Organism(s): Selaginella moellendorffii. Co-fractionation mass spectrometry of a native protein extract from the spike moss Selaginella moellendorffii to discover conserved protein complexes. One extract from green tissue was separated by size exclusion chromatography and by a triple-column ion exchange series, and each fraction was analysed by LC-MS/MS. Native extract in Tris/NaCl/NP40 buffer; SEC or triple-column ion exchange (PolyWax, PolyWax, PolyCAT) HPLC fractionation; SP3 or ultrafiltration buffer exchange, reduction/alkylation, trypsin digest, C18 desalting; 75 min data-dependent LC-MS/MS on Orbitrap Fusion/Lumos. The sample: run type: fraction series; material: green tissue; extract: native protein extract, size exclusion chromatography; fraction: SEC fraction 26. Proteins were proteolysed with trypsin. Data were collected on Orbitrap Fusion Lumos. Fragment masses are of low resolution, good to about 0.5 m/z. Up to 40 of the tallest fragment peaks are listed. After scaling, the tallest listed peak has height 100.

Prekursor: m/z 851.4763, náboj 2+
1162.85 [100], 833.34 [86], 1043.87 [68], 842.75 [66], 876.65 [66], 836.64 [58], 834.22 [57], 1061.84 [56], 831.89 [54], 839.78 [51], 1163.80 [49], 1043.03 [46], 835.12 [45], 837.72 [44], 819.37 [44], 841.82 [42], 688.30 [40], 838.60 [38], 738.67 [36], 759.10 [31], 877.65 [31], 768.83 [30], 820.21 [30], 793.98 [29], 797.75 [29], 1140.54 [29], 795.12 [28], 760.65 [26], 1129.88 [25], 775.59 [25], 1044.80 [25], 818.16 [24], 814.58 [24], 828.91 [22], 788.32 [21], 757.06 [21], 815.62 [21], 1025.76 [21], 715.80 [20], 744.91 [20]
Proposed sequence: ILAEITGKPFEQVEK (confidence 90%)
Calculated mass: 1700.9349 Da | Error: +1.9 ppm | Bonds covered: 4 of 14 | From protein: ATP-dependent Clp protease proteolytic subunit (SELMODRAFT_233821, D8SEU7) | Location: 133-147 | Residues whose order the peaks leave open: A3-I5, G7-K8, P9-K15
Assigned peaks:
| m/z | ion |
|---|---|
| 738.67 | y13++ |
| 842.75 | prec-H2O++ |
| 876.65 | y7 |
| 877.65 | y7 iso1 |
| 1061.84 | y9 |
| 1162.85 | y10 |
| 1163.80 | y10 iso1 |